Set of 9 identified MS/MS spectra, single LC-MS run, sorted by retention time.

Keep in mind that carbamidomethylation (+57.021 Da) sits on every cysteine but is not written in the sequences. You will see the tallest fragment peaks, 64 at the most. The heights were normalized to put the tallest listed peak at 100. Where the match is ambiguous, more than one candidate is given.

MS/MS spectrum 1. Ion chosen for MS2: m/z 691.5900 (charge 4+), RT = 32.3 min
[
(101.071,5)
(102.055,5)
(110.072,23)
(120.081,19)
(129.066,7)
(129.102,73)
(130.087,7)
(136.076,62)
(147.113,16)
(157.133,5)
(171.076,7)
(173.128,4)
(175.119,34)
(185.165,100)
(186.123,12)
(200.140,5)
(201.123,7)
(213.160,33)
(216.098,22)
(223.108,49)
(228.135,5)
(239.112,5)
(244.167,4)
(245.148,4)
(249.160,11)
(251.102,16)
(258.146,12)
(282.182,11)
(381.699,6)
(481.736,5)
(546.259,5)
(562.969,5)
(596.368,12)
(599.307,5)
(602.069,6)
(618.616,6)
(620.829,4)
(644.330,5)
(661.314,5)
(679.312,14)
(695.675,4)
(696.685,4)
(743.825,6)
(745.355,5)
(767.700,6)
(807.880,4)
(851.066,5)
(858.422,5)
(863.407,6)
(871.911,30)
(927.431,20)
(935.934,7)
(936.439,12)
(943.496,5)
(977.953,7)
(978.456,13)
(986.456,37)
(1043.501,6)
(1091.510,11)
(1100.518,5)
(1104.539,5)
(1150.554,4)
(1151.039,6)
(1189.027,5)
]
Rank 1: LVSYTNLTQGAKEHEEAESGEGTRR selected as M+1
Posterior probability: 85%
Other candidates: something else (confidence 15%)
Chemical formula: C114H184N36O44
Annotated peaks:
[
(101.071,5) immonium Q
(102.055,5) immonium E
(110.072,23) immonium H
(120.081,19) ?
(129.066,7) int(GA)
(129.102,73) ?
(130.087,7) ?
(136.076,62) immonium Y
(147.113,16) ?
(157.133,5) ?
(171.076,7) ?
(173.128,4) ?
(175.119,34) y1
(185.165,100) a2
(186.123,12) ?
(200.140,5) int(AK)
(201.123,7) ?
(213.160,33) b2
(216.098,22) int(TN)
(223.108,49) int(SY-CO)
(228.135,5) int(NL)
(239.112,5) ?
(244.167,4) ?
(245.148,4) y4++
(249.160,11) ?
(251.102,16) int(SY)
(258.146,12) int(KE)
(282.182,11) b3-H2O
(381.699,6) y7++
(481.736,5) y9++
(546.259,5) y10++
(562.969,5) ?
(596.368,12) ?
(599.307,5) ?
(602.069,6) ?
(618.616,6) ?
(620.829,4) ?
(644.330,5) ?
(661.314,5) b6-NH3
(679.312,14) y12++
(695.675,4) y19+++
(696.685,4) ?
(743.825,6) y13++
(745.355,5) y7-NH3
(767.700,6) ?
(807.880,4) y14++
(851.066,5) ?
(858.422,5) ?
(863.407,6) b24+++
(871.911,30) y16++
(927.431,20) y17-NH3++
(935.934,7) y17++
(936.439,12) y17++ 13C
(943.496,5) ?
(977.953,7) y18-NH3++
(978.456,13) y18-NH3++ 13C
(986.456,37) y18++
(1043.501,6) ?
(1091.510,11) y10
(1100.518,5) ?
(1104.539,5) ?
(1150.554,4) y21++
(1151.039,6) ?
(1189.027,5) ?
]

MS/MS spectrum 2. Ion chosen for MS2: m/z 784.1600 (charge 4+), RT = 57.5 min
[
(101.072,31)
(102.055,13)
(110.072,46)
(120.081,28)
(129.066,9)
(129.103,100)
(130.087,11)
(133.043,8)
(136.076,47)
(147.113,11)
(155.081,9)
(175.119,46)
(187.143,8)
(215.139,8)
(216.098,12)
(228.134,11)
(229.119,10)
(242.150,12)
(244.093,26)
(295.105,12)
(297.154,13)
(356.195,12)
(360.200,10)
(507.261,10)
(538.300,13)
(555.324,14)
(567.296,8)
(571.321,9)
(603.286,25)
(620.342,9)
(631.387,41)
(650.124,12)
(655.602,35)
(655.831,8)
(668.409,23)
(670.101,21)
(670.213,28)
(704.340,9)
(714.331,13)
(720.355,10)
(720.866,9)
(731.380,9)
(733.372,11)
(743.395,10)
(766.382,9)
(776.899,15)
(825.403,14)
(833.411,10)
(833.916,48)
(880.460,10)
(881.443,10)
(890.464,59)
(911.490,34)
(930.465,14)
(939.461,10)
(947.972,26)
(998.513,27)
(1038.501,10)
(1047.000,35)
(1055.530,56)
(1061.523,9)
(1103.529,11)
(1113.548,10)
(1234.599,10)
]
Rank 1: KANLQIDQINTDLNLERSHAQKNENAR
Posterior probability: 99%
Chemical formula: C129H217N45O46 | Mass error: +2.7 ppm
Annotated peaks:
[
(101.072,31) immonium Q
(102.055,13) immonium E
(110.072,46) immonium H
(120.081,28) ?
(129.066,9) ?
(129.103,100) ?
(130.087,11) ?
(133.043,8) ?
(136.076,47) ?
(147.113,11) ?
(155.081,9) ?
(175.119,46) y1
(187.143,8) ?
(215.139,8) ?
(216.098,12) int(NT)
(228.134,11) int(NL)
(229.119,10) int(ID)
(242.150,12) int(LQ)
(244.093,26) int(DQ)
(295.105,12) ?
(297.154,13) b3-NH3
(356.195,12) int(NLQ)
(360.200,10) y3
(507.261,10) ?
(538.300,13) b5-NH3
(555.324,14) b5
(567.296,8) ?
(571.321,9) ?
(603.286,25) y5
(620.342,9) b11++
(631.387,41) ?
(650.124,12) ?
(655.602,35) ?
(655.831,8) y11++
(668.409,23) b6
(670.101,21) ?
(670.213,28) ?
(704.340,9) ?
(714.331,13) ?
(720.355,10) y12++
(720.866,9) ?
(731.380,9) y6
(733.372,11) ?
(743.395,10) ?
(766.382,9) ?
(776.899,15) y13++
(825.403,14) y14-NH3++
(833.411,10) ?
(833.916,48) y14++
(880.460,10) ?
(881.443,10) y15-H2O++
(890.464,59) y15++
(911.490,34) b8
(930.465,14) y8
(939.461,10) y16-NH3++
(947.972,26) y16++
(998.513,27) y17++
(1038.501,10) ?
(1047.000,35) y18-NH3++
(1055.530,56) y18++
(1061.523,9) ?
(1103.529,11) ?
(1113.548,10) ?
(1234.599,10) ?
]

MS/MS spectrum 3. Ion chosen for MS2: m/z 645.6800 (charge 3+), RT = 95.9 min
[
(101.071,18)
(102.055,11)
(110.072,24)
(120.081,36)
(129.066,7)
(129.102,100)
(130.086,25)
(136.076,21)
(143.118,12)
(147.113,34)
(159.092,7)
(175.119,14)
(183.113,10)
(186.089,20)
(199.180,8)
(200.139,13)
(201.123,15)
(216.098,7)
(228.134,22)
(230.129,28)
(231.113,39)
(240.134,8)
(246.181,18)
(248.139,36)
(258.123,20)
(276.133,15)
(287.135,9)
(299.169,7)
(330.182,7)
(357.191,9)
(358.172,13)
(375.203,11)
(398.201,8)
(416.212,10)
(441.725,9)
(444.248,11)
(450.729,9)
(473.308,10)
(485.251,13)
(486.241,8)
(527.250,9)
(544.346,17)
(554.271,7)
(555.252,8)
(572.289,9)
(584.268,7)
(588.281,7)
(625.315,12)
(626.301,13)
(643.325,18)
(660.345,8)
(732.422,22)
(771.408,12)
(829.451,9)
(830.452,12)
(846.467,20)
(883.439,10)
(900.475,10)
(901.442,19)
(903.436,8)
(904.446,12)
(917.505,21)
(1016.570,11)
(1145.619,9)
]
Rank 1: QFVQSAKEVANSTANLVK selected as M+1
Posterior probability: 85%
Other candidates: QFVQ[Deamidated]SAKEVANSTANLVK (confidence 5%)
Either deamidation, or the instrument picked a heavier isotope.
Chemical formula: C84H140N24O28
Annotated peaks, taking the likeliest candidate:
[
(101.071,18) a1
(102.055,11) immonium E
(110.072,24) ?
(120.081,36) immonium F
(129.066,7) ?
(129.102,100) y1-H2O
(130.086,25) y1-NH3
(136.076,21) ?
(143.118,12) ?
(147.113,34) y1
(159.092,7) ?
(175.119,14) ?
(183.113,10) ?
(186.089,20) int(AN)
(199.180,8) ?
(200.139,13) int(AK)
(201.123,15) ?
(216.098,7) int(QS)
(228.134,22) int(VQ)
(230.129,28) ?
(231.113,39) ?
(240.134,8) ?
(246.181,18) y2
(248.139,36) a2
(258.123,20) b2-H2O
(276.133,15) b2
(287.135,9) int(QSA)
(299.169,7) int(ANL)
(330.182,7) ?
(357.191,9) b3-H2O
(358.172,13) b3-NH3
(375.203,11) b3
(398.201,8) ?
(416.212,10) int(SAKE)
(441.725,9) ?
(444.248,11) ?
(450.729,9) b8-H2O++
(473.308,10) y4
(485.251,13) b4-H2O
(486.241,8) b4-NH3
(527.250,9) ?
(544.346,17) y5
(554.271,7) ?
(555.252,8) ?
(572.289,9) b5-H2O
(584.268,7) ?
(588.281,7) ?
(625.315,12) ?
(626.301,13) ?
(643.325,18) b6-H2O
(660.345,8) ?
(732.422,22) y7
(771.408,12) b7-H2O
(829.451,9) y8-NH3
(830.452,12) y8-NH3 13C
(846.467,20) y8
(883.439,10) ?
(900.475,10) ?
(901.442,19) b8-NH3
(903.436,8) ?
(904.446,12) ?
(917.505,21) y9
(1016.570,11) y10
(1145.619,9) y11
]

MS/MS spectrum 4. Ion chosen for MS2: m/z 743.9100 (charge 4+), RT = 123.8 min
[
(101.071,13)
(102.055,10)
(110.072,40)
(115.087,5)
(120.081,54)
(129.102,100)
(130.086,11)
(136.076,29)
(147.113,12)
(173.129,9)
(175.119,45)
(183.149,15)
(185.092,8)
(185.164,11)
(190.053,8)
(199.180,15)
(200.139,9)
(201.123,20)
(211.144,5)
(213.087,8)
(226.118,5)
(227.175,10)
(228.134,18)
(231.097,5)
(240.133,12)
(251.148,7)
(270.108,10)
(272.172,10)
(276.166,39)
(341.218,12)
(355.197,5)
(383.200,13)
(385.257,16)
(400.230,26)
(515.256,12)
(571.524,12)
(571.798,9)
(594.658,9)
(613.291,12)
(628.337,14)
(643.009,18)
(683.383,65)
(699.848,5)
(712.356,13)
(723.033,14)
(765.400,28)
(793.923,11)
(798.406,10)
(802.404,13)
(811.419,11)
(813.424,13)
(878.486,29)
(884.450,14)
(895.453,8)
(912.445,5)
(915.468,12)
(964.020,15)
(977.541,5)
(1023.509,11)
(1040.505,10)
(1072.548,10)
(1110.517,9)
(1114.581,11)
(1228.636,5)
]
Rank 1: KVLINLFVGTDDKNSVNHVIHIDQPR selected as M+1
Posterior probability: 90%
Chemical formula: C132H215N39O39
Annotated peaks:
[
(101.071,13) immonium Q
(102.055,10) ?
(110.072,40) immonium H
(115.087,5) ?
(120.081,54) immonium F
(129.102,100) ?
(130.086,11) ?
(136.076,29) ?
(147.113,12) ?
(173.129,9) ?
(175.119,45) y1
(183.149,15) ?
(185.092,8) ?
(185.164,11) ?
(190.053,8) ?
(199.180,15) ?
(200.139,9) ?
(201.123,20) ?
(211.144,5) b2-NH3
(213.087,8) ?
(226.118,5) ?
(227.175,10) ?
(228.134,18) ?
(231.097,5) ?
(240.133,12) ?
(251.148,7) ?
(270.108,10) ?
(272.172,10) y2
(276.166,39) ?
(341.218,12) int(LIN)
(355.197,5) ?
(383.200,13) y6++
(385.257,16) ?
(400.230,26) y3
(515.256,12) y4
(571.524,12) ?
(571.798,9) ?
(594.658,9) ?
(613.291,12) ?
(628.337,14) y5
(643.009,18) ?
(683.383,65) ?
(699.848,5) ?
(712.356,13) ?
(723.033,14) ?
(765.400,28) y6
(793.923,11) ?
(798.406,10) ?
(802.404,13) ?
(811.419,11) ?
(813.424,13) ?
(878.486,29) y7
(884.450,14) ?
(895.453,8) ?
(912.445,5) ?
(915.468,12) ?
(964.020,15) ?
(977.541,5) y8
(1023.509,11) ?
(1040.505,10) ?
(1072.548,10) y19++
(1110.517,9) ?
(1114.581,11) ?
(1228.636,5) y10
]

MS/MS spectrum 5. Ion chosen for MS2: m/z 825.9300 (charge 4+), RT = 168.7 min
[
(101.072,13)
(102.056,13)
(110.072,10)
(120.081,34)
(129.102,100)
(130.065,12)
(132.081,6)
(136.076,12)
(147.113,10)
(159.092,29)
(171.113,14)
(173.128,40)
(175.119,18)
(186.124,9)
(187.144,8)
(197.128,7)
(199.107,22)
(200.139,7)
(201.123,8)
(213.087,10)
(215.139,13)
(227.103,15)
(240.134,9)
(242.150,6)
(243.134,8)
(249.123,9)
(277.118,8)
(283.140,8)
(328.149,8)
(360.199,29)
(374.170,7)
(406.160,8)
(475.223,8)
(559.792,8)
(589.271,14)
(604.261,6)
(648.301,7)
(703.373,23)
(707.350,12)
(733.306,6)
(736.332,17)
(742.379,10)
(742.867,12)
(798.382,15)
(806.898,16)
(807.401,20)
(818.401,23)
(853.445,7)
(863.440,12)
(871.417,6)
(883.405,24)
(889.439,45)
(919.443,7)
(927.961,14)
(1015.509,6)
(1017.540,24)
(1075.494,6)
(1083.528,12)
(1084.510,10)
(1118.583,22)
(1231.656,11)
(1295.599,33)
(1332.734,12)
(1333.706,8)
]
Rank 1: KQELQDERDSLAAQLEITLTKADSEQLAR selected as M+1
Posterior probability: 90%
Chemical formula: C138H235N41O52
Annotated peaks:
[
(101.072,13) immonium Q
(102.056,13) immonium E
(110.072,10) ?
(120.081,34) b2-H2O++
(129.102,100) ?
(130.065,12) ?
(132.081,6) ?
(136.076,12) ?
(147.113,10) ?
(159.092,29) ?
(171.113,14) ?
(173.128,40) ?
(175.119,18) y1
(186.124,9) ?
(187.144,8) ?
(197.128,7) ?
(199.107,22) ?
(200.139,7) ?
(201.123,8) ?
(213.087,10) ?
(215.139,13) ?
(227.103,15) ?
(240.134,9) b2-NH3
(242.150,6) ?
(243.134,8) ?
(249.123,9) ?
(277.118,8) ?
(283.140,8) ?
(328.149,8) ?
(360.199,29) ?
(374.170,7) ?
(406.160,8) ?
(475.223,8) ?
(559.792,8) y10++
(589.271,14) ?
(604.261,6) ?
(648.301,7) ?
(703.373,23) y6
(707.350,12) b12++
(733.306,6) ?
(736.332,17) ?
(742.379,10) b6
(742.867,12) b13++
(798.382,15) b14-NH3++
(806.898,16) b14++
(807.401,20) b14++ 13C
(818.401,23) y7
(853.445,7) y23+++
(863.440,12) b15++
(871.417,6) b7
(883.405,24) ?
(889.439,45) y8
(919.443,7) b16-NH3++
(927.961,14) b16++
(1015.509,6) ?
(1017.540,24) y9
(1075.494,6) ?
(1083.528,12) ?
(1084.510,10) ?
(1118.583,22) y10
(1231.656,11) y11
(1295.599,33) ?
(1332.734,12) ?
(1333.706,8) b24-H2O++
]

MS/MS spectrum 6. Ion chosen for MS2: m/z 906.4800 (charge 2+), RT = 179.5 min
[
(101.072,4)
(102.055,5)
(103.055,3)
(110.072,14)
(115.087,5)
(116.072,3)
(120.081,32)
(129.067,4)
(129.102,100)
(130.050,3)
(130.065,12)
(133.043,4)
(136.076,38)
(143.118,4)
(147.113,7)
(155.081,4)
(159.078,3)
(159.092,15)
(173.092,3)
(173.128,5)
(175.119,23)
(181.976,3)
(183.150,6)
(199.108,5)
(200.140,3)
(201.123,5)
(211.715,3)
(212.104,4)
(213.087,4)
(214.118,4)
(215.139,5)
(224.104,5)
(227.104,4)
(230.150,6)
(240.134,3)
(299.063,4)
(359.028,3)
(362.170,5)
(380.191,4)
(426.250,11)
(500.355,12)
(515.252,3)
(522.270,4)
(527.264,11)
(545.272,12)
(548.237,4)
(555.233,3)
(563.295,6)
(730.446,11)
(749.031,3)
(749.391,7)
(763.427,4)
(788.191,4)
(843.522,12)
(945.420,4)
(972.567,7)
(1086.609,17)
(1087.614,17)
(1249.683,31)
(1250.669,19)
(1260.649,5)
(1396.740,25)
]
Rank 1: EGTKFYNELTEILVR
Posterior probability: 99%
Chemical formula: C82H130N20O26 | Mass error: -0.6 ppm
Annotated peaks:
[
(101.072,4) ?
(102.055,5) a1
(103.055,3) ?
(110.072,14) ?
(115.087,5) ?
(116.072,3) ?
(120.081,32) immonium F
(129.067,4) ?
(129.102,100) ?
(130.050,3) ?
(130.065,12) ?
(133.043,4) ?
(136.076,38) immonium Y
(143.118,4) ?
(147.113,7) ?
(155.081,4) ?
(159.078,3) a2
(159.092,15) ?
(173.092,3) ?
(173.128,5) ?
(175.119,23) y1
(181.976,3) ?
(183.150,6) ?
(199.108,5) ?
(200.140,3) ?
(201.123,5) ?
(211.715,3) ?
(212.104,4) ?
(213.087,4) ?
(214.118,4) ?
(215.139,5) ?
(224.104,5) ?
(227.104,4) ?
(230.150,6) ?
(240.134,3) ?
(299.063,4) ?
(359.028,3) ?
(362.170,5) ?
(380.191,4) ?
(426.250,11) ?
(500.355,12) y4
(515.252,3) ?
(522.270,4) ?
(527.264,11) ?
(545.272,12) b5-H2O
(548.237,4) ?
(555.233,3) ?
(563.295,6) ?
(730.446,11) y6
(749.031,3) ?
(749.391,7) ?
(763.427,4) ?
(788.191,4) ?
(843.522,12) y7
(945.420,4) ?
(972.567,7) y8
(1086.609,17) y9
(1087.614,17) y9 13C
(1249.683,31) y10
(1250.669,19) ?
(1260.649,5) ?
(1396.740,25) y11
]

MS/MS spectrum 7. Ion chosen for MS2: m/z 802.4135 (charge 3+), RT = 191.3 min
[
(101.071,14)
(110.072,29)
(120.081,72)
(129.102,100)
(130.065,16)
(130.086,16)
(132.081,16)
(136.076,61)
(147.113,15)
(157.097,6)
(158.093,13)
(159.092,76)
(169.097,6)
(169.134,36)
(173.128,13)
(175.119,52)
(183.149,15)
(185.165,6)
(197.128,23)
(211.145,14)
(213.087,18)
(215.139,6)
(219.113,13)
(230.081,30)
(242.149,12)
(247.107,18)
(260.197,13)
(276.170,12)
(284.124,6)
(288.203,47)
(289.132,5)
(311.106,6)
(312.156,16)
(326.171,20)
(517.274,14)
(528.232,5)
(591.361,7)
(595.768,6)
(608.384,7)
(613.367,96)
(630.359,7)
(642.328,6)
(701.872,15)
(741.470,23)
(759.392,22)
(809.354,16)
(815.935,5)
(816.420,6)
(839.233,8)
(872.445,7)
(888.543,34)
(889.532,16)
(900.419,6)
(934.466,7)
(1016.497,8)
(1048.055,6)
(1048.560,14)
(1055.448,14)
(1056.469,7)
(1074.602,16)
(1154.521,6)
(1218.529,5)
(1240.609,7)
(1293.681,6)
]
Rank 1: YM[Oxidation]FFNREDVLWFKPVELR
Posterior probability: 90%
Chemical formula: C115H165N27O28S | Mass error: +6.2 ppm
Annotated peaks:
[
(101.071,14) ?
(110.072,29) ?
(120.081,72) immonium F
(129.102,100) ?
(130.065,16) ?
(130.086,16) ?
(132.081,16) ?
(136.076,61) immonium Y
(147.113,15) ?
(157.097,6) ?
(158.093,13) y1-NH3
(159.092,76) immonium W
(169.097,6) ?
(169.134,36) int(PV-CO)
(173.128,13) ?
(175.119,52) y1
(183.149,15) ?
(185.165,6) ?
(197.128,23) int(PV)
(211.145,14) ?
(213.087,18) ?
(215.139,6) ?
(219.113,13) ?
(230.081,30) ?
(242.149,12) ?
(247.107,18) b2-CH4SO
(260.197,13) ?
(276.170,12) int(FK)
(284.124,6) ?
(288.203,47) y2
(289.132,5) ?
(311.106,6) b2
(312.156,16) ?
(326.171,20) int(PVE)
(517.274,14) ?
(528.232,5) ?
(591.361,7) ?
(595.768,6) ?
(608.384,7) ?
(613.367,96) y5
(630.359,7) ?
(642.328,6) ?
(701.872,15) ?
(741.470,23) y6
(759.392,22) ?
(809.354,16) ?
(815.935,5) ?
(816.420,6) ?
(839.233,8) ?
(872.445,7) ?
(888.543,34) y7
(889.532,16) ?
(900.419,6) ?
(934.466,7) ?
(1016.497,8) ?
(1048.055,6) y16++
(1048.560,14) ?
(1055.448,14) ?
(1056.469,7) ?
(1074.602,16) y8
(1154.521,6) b9-CH4SO
(1218.529,5) b9
(1240.609,7) ?
(1293.681,6) ?
]

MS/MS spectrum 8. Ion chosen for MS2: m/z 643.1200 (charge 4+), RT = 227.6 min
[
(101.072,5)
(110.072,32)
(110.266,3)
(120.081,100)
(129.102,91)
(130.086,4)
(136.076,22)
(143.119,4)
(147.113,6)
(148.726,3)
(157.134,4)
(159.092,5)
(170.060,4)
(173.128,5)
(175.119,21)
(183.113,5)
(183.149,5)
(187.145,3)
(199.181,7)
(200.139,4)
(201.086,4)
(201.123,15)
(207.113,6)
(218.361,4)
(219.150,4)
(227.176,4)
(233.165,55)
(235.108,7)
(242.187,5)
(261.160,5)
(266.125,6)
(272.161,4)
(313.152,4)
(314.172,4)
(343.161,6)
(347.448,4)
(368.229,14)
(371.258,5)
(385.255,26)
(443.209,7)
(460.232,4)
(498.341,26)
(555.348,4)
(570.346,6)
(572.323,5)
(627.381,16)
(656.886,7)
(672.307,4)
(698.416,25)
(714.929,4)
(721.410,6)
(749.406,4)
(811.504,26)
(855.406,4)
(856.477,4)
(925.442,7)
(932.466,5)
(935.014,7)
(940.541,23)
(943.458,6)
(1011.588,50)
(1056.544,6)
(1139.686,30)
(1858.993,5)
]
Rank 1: IFSFAHQTISALIKAELAELPLR selected as M+1
Posterior probability: 90%
Chemical formula: C120H194N30O32
Annotated peaks:
[
(101.072,5) immonium Q
(110.072,32) immonium H
(110.266,3) ?
(120.081,100) immonium F
(129.102,91) ?
(130.086,4) ?
(136.076,22) ?
(143.119,4) ?
(147.113,6) ?
(148.726,3) ?
(157.134,4) ?
(159.092,5) ?
(170.060,4) ?
(173.128,5) int(IS-CO)
(175.119,21) y1
(183.113,5) int(IS-H2O)
(183.149,5) ?
(187.145,3) ?
(199.181,7) int(LI-CO)
(200.139,4) int(KA)
(201.086,4) int(AE)
(201.123,15) int(IS)
(207.113,6) int(FS-CO)
(218.361,4) ?
(219.150,4) ?
(227.176,4) int(LI)
(233.165,55) a2
(235.108,7) int(FS)
(242.187,5) int(IK)
(261.160,5) b2
(266.125,6) int(HQ)
(272.161,4) int(ISA)
(313.152,4) ?
(314.172,4) int(AEL)
(343.161,6) ?
(347.448,4) ?
(368.229,14) y3-NH3
(371.258,5) ?
(385.255,26) y3
(443.209,7) ?
(460.232,4) ?
(498.341,26) y4
(555.348,4) ?
(570.346,6) y10++
(572.323,5) ?
(627.381,16) y5
(656.886,7) ?
(672.307,4) ?
(698.416,25) y6
(714.929,4) ?
(721.410,6) ?
(749.406,4) ?
(811.504,26) y7
(855.406,4) ?
(856.477,4) ?
(925.442,7) ?
(932.466,5) b8
(935.014,7) ?
(940.541,23) y8
(943.458,6) ?
(1011.588,50) y9
(1056.544,6) ?
(1139.686,30) y10
(1858.993,5) ?
]

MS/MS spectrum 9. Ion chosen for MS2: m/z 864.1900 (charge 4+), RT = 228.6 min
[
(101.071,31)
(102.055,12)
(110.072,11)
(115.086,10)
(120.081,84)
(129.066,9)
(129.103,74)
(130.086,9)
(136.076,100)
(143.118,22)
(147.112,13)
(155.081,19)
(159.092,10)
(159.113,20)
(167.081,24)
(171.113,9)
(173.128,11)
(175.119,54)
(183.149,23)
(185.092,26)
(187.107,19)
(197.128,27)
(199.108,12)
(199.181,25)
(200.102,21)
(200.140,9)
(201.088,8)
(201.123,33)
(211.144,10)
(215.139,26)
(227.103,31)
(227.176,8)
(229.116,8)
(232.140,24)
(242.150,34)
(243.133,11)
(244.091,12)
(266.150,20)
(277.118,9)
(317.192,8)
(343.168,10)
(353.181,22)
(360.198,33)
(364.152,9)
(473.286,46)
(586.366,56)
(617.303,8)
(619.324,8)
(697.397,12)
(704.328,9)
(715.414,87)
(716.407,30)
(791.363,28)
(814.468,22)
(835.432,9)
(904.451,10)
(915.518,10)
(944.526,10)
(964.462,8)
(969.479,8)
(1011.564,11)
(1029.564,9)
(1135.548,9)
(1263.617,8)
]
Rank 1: VSPSVSEFLLQLDSCHLDLGPEGGTVELIQGR selected as M+1
Posterior probability: 90%
Chemical formula: C150H242N40O51S
Annotated peaks:
[
(101.071,31) immonium Q
(102.055,12) immonium E
(110.072,11) immonium H
(115.086,10) ?
(120.081,84) immonium F
(129.066,9) ?
(129.103,74) ?
(130.086,9) ?
(136.076,100) ?
(143.118,22) ?
(147.112,13) ?
(155.081,19) ?
(159.092,10) ?
(159.113,20) a2
(167.081,24) ?
(171.113,9) ?
(173.128,11) ?
(175.119,54) y1
(183.149,23) ?
(185.092,26) ?
(187.107,19) b2
(197.128,27) ?
(199.108,12) ?
(199.181,25) ?
(200.102,21) ?
(200.140,9) ?
(201.088,8) ?
(201.123,33) ?
(211.144,10) ?
(215.139,26) ?
(227.103,31) ?
(227.176,8) ?
(229.116,8) ?
(232.140,24) y2
(242.150,34) ?
(243.133,11) ?
(244.091,12) int(EGG)
(266.150,20) b3-H2O
(277.118,9) ?
(317.192,8) ?
(343.168,10) y3-NH3
(353.181,22) b4-H2O
(360.198,33) y3
(364.152,9) int(SEF)
(473.286,46) y4
(586.366,56) y5
(617.303,8) ?
(619.324,8) y12-H2O++
(697.397,12) y6-H2O
(704.328,9) ?
(715.414,87) y6
(716.407,30) ?
(791.363,28) ?
(814.468,22) y7
(835.432,9) ?
(904.451,10) ?
(915.518,10) y8
(944.526,10) ?
(964.462,8) ?
(969.479,8) ?
(1011.564,11) y10-H2O
(1029.564,9) y10
(1135.548,9) ?
(1263.617,8) ?
]

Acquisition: Taxonomy: Homo sapiens. Cleaved with trypsin. Precursor fragmentation: HCD.